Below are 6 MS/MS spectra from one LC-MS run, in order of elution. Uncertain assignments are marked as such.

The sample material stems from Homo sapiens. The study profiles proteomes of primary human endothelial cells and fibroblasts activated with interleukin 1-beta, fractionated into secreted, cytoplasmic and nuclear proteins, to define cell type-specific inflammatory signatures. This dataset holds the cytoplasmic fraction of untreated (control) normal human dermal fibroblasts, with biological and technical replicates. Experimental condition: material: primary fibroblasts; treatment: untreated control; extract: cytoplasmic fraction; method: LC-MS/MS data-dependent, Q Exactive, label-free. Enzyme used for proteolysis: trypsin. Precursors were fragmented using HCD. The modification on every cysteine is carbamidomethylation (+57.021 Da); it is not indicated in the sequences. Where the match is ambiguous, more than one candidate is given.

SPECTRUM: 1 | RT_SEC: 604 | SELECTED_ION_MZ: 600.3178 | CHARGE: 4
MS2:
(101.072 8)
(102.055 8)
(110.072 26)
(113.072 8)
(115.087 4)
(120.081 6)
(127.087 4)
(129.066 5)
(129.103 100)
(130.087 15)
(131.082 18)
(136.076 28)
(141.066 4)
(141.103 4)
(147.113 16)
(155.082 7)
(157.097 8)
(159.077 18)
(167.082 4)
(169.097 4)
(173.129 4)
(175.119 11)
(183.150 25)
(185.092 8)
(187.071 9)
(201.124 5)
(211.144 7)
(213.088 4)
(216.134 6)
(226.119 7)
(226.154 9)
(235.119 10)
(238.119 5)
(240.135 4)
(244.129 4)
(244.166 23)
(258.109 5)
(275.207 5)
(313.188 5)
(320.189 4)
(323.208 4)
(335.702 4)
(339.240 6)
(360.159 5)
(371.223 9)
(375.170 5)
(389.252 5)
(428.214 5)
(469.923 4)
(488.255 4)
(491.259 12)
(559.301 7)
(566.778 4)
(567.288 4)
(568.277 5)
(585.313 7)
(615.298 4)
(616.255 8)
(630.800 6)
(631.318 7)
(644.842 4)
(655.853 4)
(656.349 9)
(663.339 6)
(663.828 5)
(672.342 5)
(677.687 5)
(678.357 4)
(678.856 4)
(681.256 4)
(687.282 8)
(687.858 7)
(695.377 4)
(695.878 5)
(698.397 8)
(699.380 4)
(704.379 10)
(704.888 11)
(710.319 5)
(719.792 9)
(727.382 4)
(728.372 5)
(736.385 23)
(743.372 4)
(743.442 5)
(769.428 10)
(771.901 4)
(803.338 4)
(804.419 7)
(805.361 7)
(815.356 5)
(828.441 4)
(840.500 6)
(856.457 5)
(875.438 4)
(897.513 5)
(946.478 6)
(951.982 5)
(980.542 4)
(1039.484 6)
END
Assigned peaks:
147.113  y1
275.207  y2
389.252  y3
216.134  y5^3
743.442  y6
840.500  y7
897.513  y8
687.858  y12^2
736.385  y13^2
491.259  y13^3
771.901  y14^2
828.441  y15^2
159.077  b2
743.372  b7
856.457  b8
129.103  y1-H2O
130.087  y1-NH3
678.856  y12-H2O^2
704.379  y13-CH4SO^2
727.382  y13-H2O^2
141.066  b2-H2O
238.119  b3-H2O
131.082  a2
313.188  PSK internal
323.208  PPK internal
339.240  PIK internal
360.159  MDL internal
375.170  KMD internal
428.214  PSKD internal
488.255  IKMD internal
102.055  imm(E)
Call: ASPIKMDLAPSKDM[+15.9949]GPPKENKK
Estimated probability: 0.99
Other possibilities: n/a
Precursor mass error: +1.0 ppm
Order not shown by the fragments: A1-S2, P3-D7, S11-M14, K18-E19

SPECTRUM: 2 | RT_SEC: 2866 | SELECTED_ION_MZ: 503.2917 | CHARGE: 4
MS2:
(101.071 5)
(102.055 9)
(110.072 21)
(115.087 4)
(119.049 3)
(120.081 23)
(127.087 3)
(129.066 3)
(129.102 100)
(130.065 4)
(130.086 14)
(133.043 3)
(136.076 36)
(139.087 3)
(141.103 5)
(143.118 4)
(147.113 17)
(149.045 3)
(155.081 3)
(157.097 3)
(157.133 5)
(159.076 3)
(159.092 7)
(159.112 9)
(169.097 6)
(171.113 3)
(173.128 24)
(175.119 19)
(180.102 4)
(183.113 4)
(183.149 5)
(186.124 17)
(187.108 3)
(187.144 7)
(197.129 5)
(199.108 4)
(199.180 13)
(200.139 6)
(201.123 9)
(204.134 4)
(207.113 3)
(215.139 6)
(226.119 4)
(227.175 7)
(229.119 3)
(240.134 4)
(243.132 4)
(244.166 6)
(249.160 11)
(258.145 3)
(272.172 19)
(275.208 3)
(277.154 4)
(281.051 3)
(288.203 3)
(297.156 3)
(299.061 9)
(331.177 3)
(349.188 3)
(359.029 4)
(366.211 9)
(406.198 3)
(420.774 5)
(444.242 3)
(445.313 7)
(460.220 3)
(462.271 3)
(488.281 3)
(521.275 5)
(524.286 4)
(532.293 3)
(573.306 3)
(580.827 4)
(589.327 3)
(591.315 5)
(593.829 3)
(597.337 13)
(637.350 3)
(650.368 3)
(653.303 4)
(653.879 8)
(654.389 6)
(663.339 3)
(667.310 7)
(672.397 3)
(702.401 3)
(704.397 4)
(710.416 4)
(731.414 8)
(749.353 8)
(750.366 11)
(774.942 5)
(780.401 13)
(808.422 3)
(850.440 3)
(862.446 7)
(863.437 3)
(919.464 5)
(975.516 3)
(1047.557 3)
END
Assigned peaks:
147.113  y1
275.208  y2
445.313  y4
653.879  y11^2
710.416  y12^2
774.942  y13^2
186.124  b2
349.188  b3
462.271  b4
591.315  b5
704.397  b6
597.337  b10^2
129.102  y1-H2O
130.086  y1-NH3
169.097  b2-NH3
331.177  b3-H2O
573.306  b5-H2O
406.198  YLE internal
102.055  imm(E)
136.076  imm(Y)
Call: GKYLELLGYRKEDLGKK
Estimated probability: 0.99
Other possibilities: n/a
Precursor mass error: +3.3 ppm
Order not shown by the fragments: G1-K2, L7-R10, K11-D13, L14-G15

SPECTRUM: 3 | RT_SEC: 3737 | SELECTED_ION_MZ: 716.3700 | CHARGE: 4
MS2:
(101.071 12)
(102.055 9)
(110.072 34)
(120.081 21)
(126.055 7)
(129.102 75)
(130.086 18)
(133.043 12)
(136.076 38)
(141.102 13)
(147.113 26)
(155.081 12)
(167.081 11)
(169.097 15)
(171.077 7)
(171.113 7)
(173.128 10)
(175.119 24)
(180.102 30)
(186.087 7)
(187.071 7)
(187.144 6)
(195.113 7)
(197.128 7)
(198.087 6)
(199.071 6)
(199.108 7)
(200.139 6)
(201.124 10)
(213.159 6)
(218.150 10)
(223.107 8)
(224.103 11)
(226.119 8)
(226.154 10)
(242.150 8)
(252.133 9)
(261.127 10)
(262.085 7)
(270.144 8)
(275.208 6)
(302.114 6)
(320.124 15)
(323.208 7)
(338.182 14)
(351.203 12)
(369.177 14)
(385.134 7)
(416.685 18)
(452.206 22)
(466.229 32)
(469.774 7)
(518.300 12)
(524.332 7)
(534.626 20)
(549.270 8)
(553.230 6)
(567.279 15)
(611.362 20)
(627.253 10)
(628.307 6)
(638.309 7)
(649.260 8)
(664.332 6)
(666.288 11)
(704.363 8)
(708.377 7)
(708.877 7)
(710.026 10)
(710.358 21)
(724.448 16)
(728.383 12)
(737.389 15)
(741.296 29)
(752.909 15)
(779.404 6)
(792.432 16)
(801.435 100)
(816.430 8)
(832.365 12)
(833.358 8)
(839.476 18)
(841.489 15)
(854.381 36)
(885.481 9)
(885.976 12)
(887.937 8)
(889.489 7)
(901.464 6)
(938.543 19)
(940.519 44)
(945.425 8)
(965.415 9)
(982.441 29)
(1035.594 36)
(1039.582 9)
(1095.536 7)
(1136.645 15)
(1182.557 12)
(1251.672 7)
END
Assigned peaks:
147.113  y1
275.208  y2
841.489  y7
938.543  y8
469.774  y8^2
1035.594  y9
518.300  y9^2
1136.645  y10
1251.672  y11
752.909  y14^2
801.435  y15^2
534.626  y15^3
885.481  y17^2
261.127  b2
666.288  b6
129.102  y1-H2O
130.086  y1-NH3
242.150  y4-H2O^2
792.432  y15-H2O^2
197.128  b2-CH4SO
649.260  b6-NH3
832.365  b8-H2O
252.133  PPG internal
270.144  ATP internal
351.203  PPGV internal
369.177  PGVD internal
466.229  PPGVD internal
567.279  PPGVDT internal
102.055  imm(E)
120.081  imm(F)
885.976  y17^2+i
Call: IM[+15.9949]NSFGPSAATPAPPGVDTPPPSRPEKK
Estimated probability: 0.90
Other possibilities: n/a
Precursor mass error: +4.4 ppm
Order not shown by the fragments: I1-M2, N3-G6, P7-T11, P12-A13, P15-V17, P22-E26

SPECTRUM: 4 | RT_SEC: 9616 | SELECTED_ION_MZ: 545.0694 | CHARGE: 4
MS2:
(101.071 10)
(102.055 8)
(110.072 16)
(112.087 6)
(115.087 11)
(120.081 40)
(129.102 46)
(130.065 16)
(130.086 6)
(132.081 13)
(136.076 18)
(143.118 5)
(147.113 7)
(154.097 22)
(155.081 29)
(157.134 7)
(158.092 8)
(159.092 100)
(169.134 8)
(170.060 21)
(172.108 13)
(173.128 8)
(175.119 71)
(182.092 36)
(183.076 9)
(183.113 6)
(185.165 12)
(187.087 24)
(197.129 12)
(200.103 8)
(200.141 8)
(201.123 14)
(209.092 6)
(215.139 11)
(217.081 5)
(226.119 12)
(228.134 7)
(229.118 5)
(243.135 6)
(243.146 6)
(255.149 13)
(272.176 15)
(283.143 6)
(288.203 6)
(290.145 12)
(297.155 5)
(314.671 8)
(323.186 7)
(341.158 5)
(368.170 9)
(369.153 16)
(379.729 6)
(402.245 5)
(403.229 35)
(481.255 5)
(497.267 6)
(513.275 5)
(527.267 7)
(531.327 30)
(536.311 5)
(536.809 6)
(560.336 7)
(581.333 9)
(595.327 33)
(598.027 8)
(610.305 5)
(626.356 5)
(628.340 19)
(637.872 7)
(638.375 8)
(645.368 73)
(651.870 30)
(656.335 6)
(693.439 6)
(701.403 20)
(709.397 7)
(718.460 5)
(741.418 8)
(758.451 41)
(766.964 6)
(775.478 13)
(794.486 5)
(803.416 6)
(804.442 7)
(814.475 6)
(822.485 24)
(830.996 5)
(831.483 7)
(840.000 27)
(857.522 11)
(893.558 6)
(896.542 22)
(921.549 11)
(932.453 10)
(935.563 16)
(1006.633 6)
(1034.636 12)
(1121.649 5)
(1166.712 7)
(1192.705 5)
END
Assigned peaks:
175.119  y1
290.145  y2
403.229  y3
531.327  y4
645.368  y5
323.186  y5^2
758.451  y6
379.729  y6^2
857.522  y7
1166.712  y10
718.460  y12^2
775.478  y13^2
840.000  y14^2
560.336  y14^3
896.542  y15^2
598.027  y15^3
200.103  b2
158.092  y1-NH3
628.340  y5-NH3
314.671  y5-NH3^2
741.418  y6-NH3
830.996  y14-H2O^2
831.483  y14-NH3^2
182.092  b2-H2O
183.076  b2-NH3
368.170  b3-H2O
369.153  b3-NH3
481.255  b4-H2O
610.305  b5-H2O
497.267  b8-H2O^2
595.327  b10-H2O^2
651.870  b11-H2O^2
701.403  b12-H2O^2
935.563  b16-H2O^2
101.071  a1
172.108  a2
169.134  PV-CO internal
197.129  PV internal
200.141  NI-CO internal
201.123  ID-CO internal
215.139  LE-CO internal
228.134  NI internal
229.118  ID internal
243.135  LE internal
243.146  NK internal
513.275  ENIR internal
102.055  imm(E)
112.087  imm(R-NH3)
159.092  imm(W)
Call: QAWLENIRPVLVINKIDR
Estimated probability: 0.99
Other possibilities: n/a
Precursor mass error: +0.2 ppm
Order not shown by the fragments: Q1-A2, I7-R8, P9-L11

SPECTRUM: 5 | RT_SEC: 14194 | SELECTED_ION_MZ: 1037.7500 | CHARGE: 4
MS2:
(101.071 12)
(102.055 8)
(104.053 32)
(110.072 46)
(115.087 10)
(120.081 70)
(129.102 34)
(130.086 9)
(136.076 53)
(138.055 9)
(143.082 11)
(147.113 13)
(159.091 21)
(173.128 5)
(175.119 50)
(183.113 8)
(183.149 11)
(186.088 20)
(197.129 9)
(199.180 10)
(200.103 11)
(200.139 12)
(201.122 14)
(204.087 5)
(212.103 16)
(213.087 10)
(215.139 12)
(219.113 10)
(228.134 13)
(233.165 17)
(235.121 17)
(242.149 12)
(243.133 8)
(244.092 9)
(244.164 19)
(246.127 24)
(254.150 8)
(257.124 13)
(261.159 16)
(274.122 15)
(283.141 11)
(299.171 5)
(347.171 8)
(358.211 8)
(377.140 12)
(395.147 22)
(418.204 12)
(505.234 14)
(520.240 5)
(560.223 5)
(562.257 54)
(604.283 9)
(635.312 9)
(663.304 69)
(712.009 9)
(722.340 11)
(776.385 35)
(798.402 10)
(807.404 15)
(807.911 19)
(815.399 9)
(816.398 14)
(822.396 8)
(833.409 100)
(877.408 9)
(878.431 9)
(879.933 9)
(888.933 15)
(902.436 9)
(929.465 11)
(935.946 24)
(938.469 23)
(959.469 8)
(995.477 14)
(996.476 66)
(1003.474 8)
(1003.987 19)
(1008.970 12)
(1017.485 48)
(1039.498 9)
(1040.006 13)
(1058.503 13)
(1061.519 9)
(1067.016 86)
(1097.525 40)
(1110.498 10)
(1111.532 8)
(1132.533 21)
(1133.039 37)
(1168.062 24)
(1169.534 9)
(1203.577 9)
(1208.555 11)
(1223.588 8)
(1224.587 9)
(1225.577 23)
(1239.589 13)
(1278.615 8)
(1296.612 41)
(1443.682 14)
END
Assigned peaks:
175.119  y1
418.204  y3
505.234  y4
562.257  y5
663.304  y6
776.385  y7
833.409  y8
996.476  y9
1097.525  y10
1225.577  y11
1296.612  y12
1443.682  y13
722.340  y13^2
395.147  b3
878.431  b15^2
935.946  b16^2
1017.485  b17^2
1067.016  b18^2
1132.533  b19^2
1168.062  b20^2
1203.577  b21^2
815.399  y8-H2O
816.398  y8-NH3
1208.555  y11-NH3
604.283  y11-H2O^2
1278.615  y12-H2O
377.140  b3-H2O
1008.970  b17-NH3^2
1058.503  b18-NH3^2
115.087  AA-CO internal
143.082  AA internal
186.088  AN internal
197.129  LT-H2O internal
200.103  AQ internal
200.139  NL-CO internal
212.103  NP internal
215.139  LT internal
219.113  FA internal
228.134  NL internal
233.165  LF-CO internal
235.121  PH internal
244.092  QD internal
257.124  AAN internal
261.159  LF internal
274.122  MAA internal
299.171  ANL internal
347.171  FAQ internal
101.071  imm(Q)
104.053  imm(M)
110.072  imm(H)
120.081  imm(F)
136.076  imm(Y)
1133.039  b19^2+i
Call: CPHPLTFDVNNPLHLDYVMAAANLFAQTYGLTGSQDR at M+1
Estimated probability: 0.70
Other possibilities: CPHPLTFDVNNPLHLDYVMAAAN[+0.9840]LFAQTYGLTGSQDR 0.15

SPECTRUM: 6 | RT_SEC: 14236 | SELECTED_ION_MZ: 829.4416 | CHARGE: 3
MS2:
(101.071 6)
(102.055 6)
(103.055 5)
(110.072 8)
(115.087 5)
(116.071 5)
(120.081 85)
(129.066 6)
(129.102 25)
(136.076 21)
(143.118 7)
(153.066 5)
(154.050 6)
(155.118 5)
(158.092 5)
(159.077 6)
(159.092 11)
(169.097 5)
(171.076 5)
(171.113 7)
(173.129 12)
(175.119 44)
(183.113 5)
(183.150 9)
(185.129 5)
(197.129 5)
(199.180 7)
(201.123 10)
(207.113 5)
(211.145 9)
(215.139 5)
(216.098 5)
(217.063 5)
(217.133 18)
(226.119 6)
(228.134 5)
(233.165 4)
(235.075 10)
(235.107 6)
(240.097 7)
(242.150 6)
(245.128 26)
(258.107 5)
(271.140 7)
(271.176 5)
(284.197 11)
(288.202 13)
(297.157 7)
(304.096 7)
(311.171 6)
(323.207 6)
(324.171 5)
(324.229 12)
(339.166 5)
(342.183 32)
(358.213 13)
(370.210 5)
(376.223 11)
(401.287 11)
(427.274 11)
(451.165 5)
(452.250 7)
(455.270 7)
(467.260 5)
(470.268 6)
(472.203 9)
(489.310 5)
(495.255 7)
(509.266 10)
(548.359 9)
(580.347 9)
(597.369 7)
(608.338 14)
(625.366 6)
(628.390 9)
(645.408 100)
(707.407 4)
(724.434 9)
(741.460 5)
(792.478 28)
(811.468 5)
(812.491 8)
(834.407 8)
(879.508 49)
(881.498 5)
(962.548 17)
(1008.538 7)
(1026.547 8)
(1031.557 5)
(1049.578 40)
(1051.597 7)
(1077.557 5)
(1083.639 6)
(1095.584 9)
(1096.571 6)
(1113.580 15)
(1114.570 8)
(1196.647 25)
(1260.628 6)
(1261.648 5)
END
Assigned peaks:
175.119  y1
288.202  y2
401.287  y3
548.359  y4
645.408  y5
323.207  y5^2
792.478  y6
879.508  y7
171.113  b2
284.197  b3
625.366  b7
724.434  b8
811.468  b9
1026.547  b12
1113.580  b13
158.092  y1-NH3
271.176  y2-NH3
962.548  y8-CH4SO
1049.578  y9-CH4SO
1196.647  y10-CH4SO
452.250  b5-NH3
509.266  b6-NH3
608.338  b7-NH3
707.407  b8-NH3
1008.538  b12-H2O
1095.584  b13-H2O
1096.571  b13-NH3
143.118  a2
597.369  a7
101.071  AG-CO internal
129.066  AG internal
159.077  SA internal
173.129  SI-CO internal
183.113  SI-H2O internal
185.129  LA internal
201.123  SI internal
207.113  FS-CO internal
216.098  SAG internal
217.063  SM[+15.9949]-H2O internal
217.133  FP-CO internal
235.075  SM[+15.9949] internal
235.107  FS internal
242.150  GLA internal
245.128  FP internal
271.140  NGV internal
358.213  PFL internal
370.210  NGVV internal
120.081  imm(F)
Call: LGLANGVVSAGSSIFSM[+15.9949]SFPFLIR
Estimated probability: 0.99
Other possibilities: n/a
Precursor mass error: -0.4 ppm
Order not shown by the fragments: L1-G2, A4-V7, A10-S12, I14-M17